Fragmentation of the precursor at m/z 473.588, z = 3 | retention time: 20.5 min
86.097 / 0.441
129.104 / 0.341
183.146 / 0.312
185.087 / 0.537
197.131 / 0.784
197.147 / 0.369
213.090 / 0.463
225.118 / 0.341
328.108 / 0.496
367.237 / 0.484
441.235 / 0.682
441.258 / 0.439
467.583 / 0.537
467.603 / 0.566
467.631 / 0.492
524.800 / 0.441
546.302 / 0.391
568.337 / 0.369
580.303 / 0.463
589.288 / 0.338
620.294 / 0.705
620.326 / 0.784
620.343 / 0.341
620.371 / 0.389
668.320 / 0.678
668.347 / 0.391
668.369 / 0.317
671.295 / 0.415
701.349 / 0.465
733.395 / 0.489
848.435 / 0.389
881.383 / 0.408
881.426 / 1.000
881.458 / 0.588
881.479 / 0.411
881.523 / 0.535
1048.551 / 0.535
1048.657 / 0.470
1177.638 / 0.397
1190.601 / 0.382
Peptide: QLESLDLTDEKK [high, 85%]
PTMs: none; Theoretical neutral mass: 1417.7300 Da; Intensity explained: 32%; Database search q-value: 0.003; Neutral mass: 1417.742 Da; Order not fixed by the main ion series: Q1-L2, S4-L5, T8-K12
Identified fragments: {"86.097": "immonium L/I", "129.104": "y1-H2O", "225.118": "b2-NH3", "467.583": "precursor-H2O^3+", "524.800": "y9^2+", "580.303": "y10-H2O^2+", "589.288": "y10^2+", "620.326": "y5", "668.320": "b6-H2O", "733.395": "y6", "848.435": "y7", "1048.551": "y9", "1177.638": "y10"}

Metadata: Sample details: run type: fraction series; organism: Homo sapiens; strain: HEK293T; material: cells; extract: TrypN digest, SCX salt gradient fractionation; fraction: SCX fraction 29. Proteins were digested with trypsin. Acquisition instrument: Orbitrap Fusion Lumos.